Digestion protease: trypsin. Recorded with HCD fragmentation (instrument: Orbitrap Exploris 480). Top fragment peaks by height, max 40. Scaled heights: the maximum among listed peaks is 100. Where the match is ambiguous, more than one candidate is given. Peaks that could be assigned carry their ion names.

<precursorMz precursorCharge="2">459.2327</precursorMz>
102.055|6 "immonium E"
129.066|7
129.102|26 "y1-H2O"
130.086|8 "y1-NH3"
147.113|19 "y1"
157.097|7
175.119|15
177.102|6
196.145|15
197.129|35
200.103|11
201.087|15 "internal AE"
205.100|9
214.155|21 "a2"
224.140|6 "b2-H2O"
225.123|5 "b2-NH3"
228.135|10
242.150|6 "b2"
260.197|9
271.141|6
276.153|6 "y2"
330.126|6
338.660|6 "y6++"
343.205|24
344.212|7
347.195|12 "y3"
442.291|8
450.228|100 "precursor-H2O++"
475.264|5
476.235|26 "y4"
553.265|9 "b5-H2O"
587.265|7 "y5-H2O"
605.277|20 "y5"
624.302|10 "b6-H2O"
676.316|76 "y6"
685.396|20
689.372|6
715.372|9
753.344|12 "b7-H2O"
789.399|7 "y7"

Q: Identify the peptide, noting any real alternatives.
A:
1. QIAEEAEK (very strong, 99%)

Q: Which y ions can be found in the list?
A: y1, y2, y3, y4, y5, y6 and y7.

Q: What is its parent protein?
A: Formate--tetrahydrofolate ligase (fhs, A0A1M4SCV2, Desulfofundulus australicus), residues 12 to 19 (not unique: other genes encoding it, 1).

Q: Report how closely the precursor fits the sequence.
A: Calculation gives m/z 459.2324, hence an error of +0.7 ppm.

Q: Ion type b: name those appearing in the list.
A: b2.